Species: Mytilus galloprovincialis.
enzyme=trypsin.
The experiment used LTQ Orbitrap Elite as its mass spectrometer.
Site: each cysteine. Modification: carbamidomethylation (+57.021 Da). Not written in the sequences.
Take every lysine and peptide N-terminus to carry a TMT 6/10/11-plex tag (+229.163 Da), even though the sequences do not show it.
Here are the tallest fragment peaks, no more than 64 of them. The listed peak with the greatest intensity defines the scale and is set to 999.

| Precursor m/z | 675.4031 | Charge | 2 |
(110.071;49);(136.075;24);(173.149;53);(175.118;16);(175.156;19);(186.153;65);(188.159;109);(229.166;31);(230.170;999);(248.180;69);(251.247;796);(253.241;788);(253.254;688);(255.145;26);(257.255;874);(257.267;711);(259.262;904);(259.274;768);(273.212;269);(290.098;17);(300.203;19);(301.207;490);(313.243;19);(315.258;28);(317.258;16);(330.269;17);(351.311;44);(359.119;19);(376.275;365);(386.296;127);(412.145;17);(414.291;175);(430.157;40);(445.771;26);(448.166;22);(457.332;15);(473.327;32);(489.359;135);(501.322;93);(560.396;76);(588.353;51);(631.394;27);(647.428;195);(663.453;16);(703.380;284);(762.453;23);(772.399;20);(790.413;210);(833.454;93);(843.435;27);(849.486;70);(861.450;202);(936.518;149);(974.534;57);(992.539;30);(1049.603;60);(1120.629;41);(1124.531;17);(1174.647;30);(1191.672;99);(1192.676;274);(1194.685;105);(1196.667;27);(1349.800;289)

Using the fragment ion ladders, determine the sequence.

Precursor: m/z 675.4031; charge: 2+; neutral mass: 1348.792 Da.

With water plus a proton (19.018) as the starting point, the y ladder from the C-terminus reads:
y1 376.275: +357.257 = K(+229.16)
y2 489.359: +113.084 = L/I
y3 560.396: +71.037 = A
y4 647.428: +87.032 = S
y5 762.453: +115.025 = D
y6 849.486: +87.033 = S
y7 936.518: +87.032 = S
y8 1049.603: +113.085 = L/I
Step from the final y ion to the whole peptide (MH+): 300.20 = A with the terminal +229.16

b series, N-terminal end first, starting from the mass of a proton (1.007):
b1 301.207: +300.200 = A with the terminal +229.16
b2 414.291: +113.084 = L/I
b3 501.322: +87.031 = S
b4 588.353: +87.031 = S
b5 703.380: +115.027 = D
b6 790.413: +87.033 = S
b7 861.450: +71.037 = A
b8 974.534: +113.084 = L/I
Subtract the last b ion from the whole peptide (MH+, less water): 357.25 = K(+229.16)

The peptide matched here is AISSDSAIK; its mass is calculated as 1348.797 Da. The mass differences alone cannot distinguish L from I.

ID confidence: high
Fragment assignments: cleaved tag 230.170; b1 301.207; y1 376.275; prec 1349.800; b5 703.380; a1 273.212; b6 790.413; b7 861.450; y4 647.428; b2 414.291; y7 936.518; y2 489.359; a2 386.296; b3 501.322; a7 833.454; y3 560.396; y6 849.486; y8 1049.603; b8 974.534; b4 588.353; a3 473.327; b7-H2O 843.435; y5 762.453; b6-H2O 772.399; SSD internal 290.098